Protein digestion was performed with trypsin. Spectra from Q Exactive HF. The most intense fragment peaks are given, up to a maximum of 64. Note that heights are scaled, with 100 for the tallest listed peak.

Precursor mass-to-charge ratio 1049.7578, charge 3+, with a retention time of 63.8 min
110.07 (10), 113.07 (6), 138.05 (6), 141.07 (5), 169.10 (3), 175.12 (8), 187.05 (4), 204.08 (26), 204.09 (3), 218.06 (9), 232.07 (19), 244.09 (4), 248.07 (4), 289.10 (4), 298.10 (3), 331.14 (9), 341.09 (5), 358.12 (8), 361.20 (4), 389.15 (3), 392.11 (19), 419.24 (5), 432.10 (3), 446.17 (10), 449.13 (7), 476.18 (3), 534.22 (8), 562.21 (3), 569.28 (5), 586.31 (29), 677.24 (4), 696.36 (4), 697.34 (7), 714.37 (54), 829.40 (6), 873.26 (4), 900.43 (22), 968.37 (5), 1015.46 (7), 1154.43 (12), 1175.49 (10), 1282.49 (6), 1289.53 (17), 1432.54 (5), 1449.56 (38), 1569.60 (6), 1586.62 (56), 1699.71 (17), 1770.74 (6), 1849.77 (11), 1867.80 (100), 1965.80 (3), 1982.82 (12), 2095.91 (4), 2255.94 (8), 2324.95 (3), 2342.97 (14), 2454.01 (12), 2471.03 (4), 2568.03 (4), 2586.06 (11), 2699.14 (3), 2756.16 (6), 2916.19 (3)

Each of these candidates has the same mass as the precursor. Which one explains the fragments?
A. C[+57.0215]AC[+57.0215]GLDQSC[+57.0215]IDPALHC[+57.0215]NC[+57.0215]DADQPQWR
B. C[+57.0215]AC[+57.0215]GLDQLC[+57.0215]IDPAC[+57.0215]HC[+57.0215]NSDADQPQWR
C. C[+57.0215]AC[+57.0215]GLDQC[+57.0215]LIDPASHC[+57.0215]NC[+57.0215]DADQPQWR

A, peptide C[+57.0215]AC[+57.0215]GLDQSC[+57.0215]IDPALHC[+57.0215]NC[+57.0215]DADQPQWR. Matched ions (b and y): 28 for A, 18 for B and 22 for C.

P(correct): 0.99
Ions assigned: [(1867.80, "y(15)"), (1586.62, "y(12)"), (714.37, "y(5)"), (1449.56, "y(11)"), (586.31, "y(4)"), (204.08, "a(2)"), (900.43, "y(7)"), (232.07, "b(2)"), (392.11, "b(3)"), (1289.53, "y(10)"), (1699.71, "y(13)"), (2342.97, "y(19)"), (1982.82, "y(16)"), (2454.01, "y(20)-NH3"), (1849.77, "y(15)-H2O"), (2586.06, "y(21)"), (110.07, "H immonium"), (446.17, "C[+57.0215]GLD internal"), (1175.49, "y(9)"), (331.14, "C[+57.0215]GL internal"), (218.06, "C[+57.0215]G internal"), (175.12, "y(1)"), (2255.94, "y(18)"), (534.22, "a(5)"), (697.34, "y(5)-NH3"), (1015.46, "y(8)"), (449.13, "b(4)"), (829.40, "y(6)"), (1569.60, "y(12)-NH3"), (2756.16, "y(23)"), (1770.74, "y(14)"), (569.28, "y(4)-NH3"), (1432.54, "y(11)-NH3"), (419.24, "PALH internal"), (361.20, "y(2)"), (2568.03, "y(21)-H2O"), (2095.91, "y(17)"), (2471.03, "y(20)"), (677.24, "b(6)"), (244.09, "DQ internal"), (248.07, "SC[+57.0215] internal"), (289.10, "AC[+57.0215]G internal"), (562.21, "b(5)"), (169.10, "PA internal"), (1965.80, "y(16)-NH3"), (2916.19, "y(24)"), (389.15, "C[+57.0215]ID internal"), (2324.95, "y(19)-H2O"), (476.18, "SC[+57.0215]ID internal"), (298.10, "HC[+57.0215] internal"), (2699.14, "y(22)")]